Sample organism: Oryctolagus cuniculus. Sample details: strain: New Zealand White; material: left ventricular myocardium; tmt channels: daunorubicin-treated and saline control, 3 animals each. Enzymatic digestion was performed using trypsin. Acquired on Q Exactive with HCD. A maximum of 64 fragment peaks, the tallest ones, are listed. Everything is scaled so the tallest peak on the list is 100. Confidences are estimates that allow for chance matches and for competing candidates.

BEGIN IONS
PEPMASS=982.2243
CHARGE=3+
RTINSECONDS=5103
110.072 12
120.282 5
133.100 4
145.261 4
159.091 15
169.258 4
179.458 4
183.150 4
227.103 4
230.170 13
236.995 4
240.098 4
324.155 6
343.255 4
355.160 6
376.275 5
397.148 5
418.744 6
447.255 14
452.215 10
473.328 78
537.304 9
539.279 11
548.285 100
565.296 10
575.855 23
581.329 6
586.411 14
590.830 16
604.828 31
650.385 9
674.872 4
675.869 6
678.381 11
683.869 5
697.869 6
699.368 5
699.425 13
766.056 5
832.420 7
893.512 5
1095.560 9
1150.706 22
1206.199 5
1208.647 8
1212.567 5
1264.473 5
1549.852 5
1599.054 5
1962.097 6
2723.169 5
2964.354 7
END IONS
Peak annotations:
376.28 → y1
473.33 → y2
586.41 → y3
1150.71 → y8
575.86 → y8^2
343.26 → b1
699.43 → b4
418.74 → b5^2
893.51 → b6
447.26 → b6^2
1095.56 → b8
548.29 → b8^2
1208.65 → b9
604.83 → b9^2
697.87 → b10^2
539.28 → b8-H2O^2
832.42 → b12-H2O^2
227.10 → internal-PE
324.16 → internal-PPE
355.16 → internal-PEQ
397.15 → internal-HGSD
452.22 → internal-PPEQ
565.30 → internal-PPEQL
581.33 → internal-PEQLL
678.38 → internal-PPEQLL
110.07 → imm(H)
159.09 → imm(W)
230.17 → intact tag
What it could be:
- [TMT6plex]-LVEQHGSDIWWTLPPEQLLPK[TMT6plex]	very likely, 90%
Elemental formula: C133[13C]8H216N30[15N]2O36; Calculated monoisotopic mass: 2943.6264 Da; Explained intensity: 77%; Bonds covered: 11 of 20; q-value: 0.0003; Source protein: Isoleucine--tRNA ligase, mitochondrial (IARS2, G1SZ93); Protein positions: 652-672; Species: Oryctolagus cuniculus; Residues whose order the peaks leave open: V2-Q4, S7-D8, W11-L13, P14-L18